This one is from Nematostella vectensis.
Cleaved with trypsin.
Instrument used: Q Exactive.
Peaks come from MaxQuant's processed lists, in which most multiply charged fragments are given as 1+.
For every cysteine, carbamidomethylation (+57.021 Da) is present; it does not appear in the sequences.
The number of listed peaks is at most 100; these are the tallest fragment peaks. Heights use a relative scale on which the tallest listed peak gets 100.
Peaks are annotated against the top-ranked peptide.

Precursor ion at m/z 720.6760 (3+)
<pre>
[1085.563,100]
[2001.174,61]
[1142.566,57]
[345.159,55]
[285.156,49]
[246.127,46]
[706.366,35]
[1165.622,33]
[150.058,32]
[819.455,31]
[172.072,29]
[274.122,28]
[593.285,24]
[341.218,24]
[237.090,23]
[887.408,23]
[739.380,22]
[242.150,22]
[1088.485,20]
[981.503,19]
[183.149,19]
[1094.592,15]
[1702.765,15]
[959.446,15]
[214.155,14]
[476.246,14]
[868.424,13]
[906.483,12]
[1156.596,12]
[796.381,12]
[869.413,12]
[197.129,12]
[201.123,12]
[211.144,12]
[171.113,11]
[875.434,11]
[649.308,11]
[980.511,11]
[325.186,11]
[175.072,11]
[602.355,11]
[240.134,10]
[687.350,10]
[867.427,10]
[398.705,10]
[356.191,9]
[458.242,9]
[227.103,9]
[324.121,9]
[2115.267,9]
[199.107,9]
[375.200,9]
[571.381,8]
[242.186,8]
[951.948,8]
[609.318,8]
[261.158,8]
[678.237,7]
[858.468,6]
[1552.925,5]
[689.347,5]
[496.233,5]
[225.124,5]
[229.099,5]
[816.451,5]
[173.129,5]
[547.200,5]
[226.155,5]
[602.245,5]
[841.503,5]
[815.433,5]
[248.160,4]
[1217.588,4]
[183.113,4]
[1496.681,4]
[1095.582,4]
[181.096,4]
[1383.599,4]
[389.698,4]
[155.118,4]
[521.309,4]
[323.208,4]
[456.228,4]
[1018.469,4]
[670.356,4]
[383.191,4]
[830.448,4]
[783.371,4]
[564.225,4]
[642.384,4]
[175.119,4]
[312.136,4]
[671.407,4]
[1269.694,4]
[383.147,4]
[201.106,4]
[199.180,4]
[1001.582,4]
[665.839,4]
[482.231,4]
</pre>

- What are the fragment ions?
  150.058 [y1], 237.090 [y2], 324.121 [y3], 687.350 [y6], 1142.566 [y10], 242.150 [b2], 341.218 [b3], 670.356 [b6], 887.408 [b8], 225.124 [b2-NH3], 323.208 [b3-H2O], 521.309 [b5-H2O], 214.155 [a2]

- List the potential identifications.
  #1 QLVPTMCGMPLNMHLISSM	very high